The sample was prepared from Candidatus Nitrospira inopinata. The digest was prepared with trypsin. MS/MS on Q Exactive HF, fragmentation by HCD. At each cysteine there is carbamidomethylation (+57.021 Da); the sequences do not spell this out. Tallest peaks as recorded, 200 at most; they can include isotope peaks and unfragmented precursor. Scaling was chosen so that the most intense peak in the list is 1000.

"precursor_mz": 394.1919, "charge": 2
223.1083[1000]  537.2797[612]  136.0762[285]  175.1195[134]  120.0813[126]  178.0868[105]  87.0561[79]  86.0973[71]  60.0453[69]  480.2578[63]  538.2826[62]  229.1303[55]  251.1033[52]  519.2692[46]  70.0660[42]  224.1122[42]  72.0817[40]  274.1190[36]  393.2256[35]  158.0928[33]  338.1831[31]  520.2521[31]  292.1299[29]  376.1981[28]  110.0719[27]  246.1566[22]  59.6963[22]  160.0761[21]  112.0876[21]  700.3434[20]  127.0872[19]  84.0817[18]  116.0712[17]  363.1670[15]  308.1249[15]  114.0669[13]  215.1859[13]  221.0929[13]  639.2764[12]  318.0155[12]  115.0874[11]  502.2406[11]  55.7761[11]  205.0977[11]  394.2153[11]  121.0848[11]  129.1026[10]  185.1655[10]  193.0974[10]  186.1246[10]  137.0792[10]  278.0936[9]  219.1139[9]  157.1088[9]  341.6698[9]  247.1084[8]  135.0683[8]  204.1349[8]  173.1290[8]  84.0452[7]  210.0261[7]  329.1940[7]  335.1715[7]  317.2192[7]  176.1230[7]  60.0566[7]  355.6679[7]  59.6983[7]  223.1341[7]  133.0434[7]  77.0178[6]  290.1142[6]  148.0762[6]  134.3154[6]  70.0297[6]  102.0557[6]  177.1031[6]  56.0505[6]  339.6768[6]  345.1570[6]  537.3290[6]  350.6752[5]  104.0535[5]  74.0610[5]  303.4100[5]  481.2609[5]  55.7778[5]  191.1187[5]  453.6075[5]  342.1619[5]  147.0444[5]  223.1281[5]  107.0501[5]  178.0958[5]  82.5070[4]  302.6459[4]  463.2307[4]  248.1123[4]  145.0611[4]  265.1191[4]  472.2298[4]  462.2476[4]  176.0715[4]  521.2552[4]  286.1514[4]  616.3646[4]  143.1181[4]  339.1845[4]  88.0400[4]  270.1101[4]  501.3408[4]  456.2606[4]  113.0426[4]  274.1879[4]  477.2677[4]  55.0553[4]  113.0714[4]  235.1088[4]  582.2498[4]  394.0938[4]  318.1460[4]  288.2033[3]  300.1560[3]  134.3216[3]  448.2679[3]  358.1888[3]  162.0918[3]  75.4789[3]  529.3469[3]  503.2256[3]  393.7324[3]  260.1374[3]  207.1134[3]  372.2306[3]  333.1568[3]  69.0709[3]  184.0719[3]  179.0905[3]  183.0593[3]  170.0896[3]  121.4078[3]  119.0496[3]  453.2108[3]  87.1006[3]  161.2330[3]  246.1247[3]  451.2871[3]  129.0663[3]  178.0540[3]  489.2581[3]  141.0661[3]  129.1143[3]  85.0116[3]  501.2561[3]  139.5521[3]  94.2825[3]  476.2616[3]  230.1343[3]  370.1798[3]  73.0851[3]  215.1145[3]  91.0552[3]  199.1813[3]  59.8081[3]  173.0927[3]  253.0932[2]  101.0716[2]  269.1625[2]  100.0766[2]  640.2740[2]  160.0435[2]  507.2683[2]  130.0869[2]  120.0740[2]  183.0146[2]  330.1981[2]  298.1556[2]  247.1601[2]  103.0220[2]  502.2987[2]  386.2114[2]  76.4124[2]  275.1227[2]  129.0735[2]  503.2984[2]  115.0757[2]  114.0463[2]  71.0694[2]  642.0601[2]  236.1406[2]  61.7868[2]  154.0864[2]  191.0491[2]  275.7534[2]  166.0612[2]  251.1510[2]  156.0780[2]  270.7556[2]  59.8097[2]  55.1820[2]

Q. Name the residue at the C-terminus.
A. Arginine, written R.

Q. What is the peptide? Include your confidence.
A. SYGSFAR (98%)

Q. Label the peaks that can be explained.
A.
m/z 60.0453: a_1
m/z 112.0876: immonium R-17
m/z 120.0813: immonium F
m/z 121.0848: immonium F iso1
m/z 129.1143: immonium R
m/z 136.0762: immonium Y
m/z 137.0792: immonium Y iso1
m/z 145.0611: internal GS
m/z 157.1088: y_1-18
m/z 158.0928: y_1-17
m/z 175.1195: y_1
m/z 176.1230: y_1 iso1
m/z 191.1187: internal FA-28
m/z 193.0974: internal YG-28
m/z 207.1134: internal SF-28
m/z 219.1139: internal FA
m/z 221.0929: internal YG
m/z 223.1083: a_2
m/z 224.1122: a_2 iso1
m/z 229.1303: y_2-17
m/z 230.1343: y_2-17 iso1
m/z 235.1088: internal SF
m/z 246.1566: y_2
m/z 247.1601: y_2 iso1
m/z 251.1033: b_2
m/z 260.1374: y_5-18(2+)
m/z 274.1190: internal GSF-18
m/z 275.1227: internal GSF-18 iso1
m/z 290.1142: b_3-18
m/z 292.1299: internal GSF
m/z 308.1249: b_3
m/z 341.6698: y_6-18(2+)
m/z 342.1619: y_6-17(2+)
m/z 350.6752: y_6(2+)
m/z 363.1670: internal GSFA
m/z 376.1981: y_3-17
m/z 462.2476: y_4-18
m/z 463.2307: y_4-17
m/z 480.2578: y_4
m/z 481.2609: y_4 iso1
m/z 519.2692: y_5-18
m/z 520.2521: y_5-17
m/z 521.2552: y_5-17 iso1
m/z 537.2797: y_5
m/z 538.2826: y_5 iso1
m/z 700.3434: y_6

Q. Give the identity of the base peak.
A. The peak at m/z 223.1083 belongs to a_2, i.e. the first 2 residues (SY), charge 1+, minus CO.

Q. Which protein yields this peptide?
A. Heat shock protein, Hsp20 family (NITINOP_0928, A0A0S4KQ63), residues 117 to 123.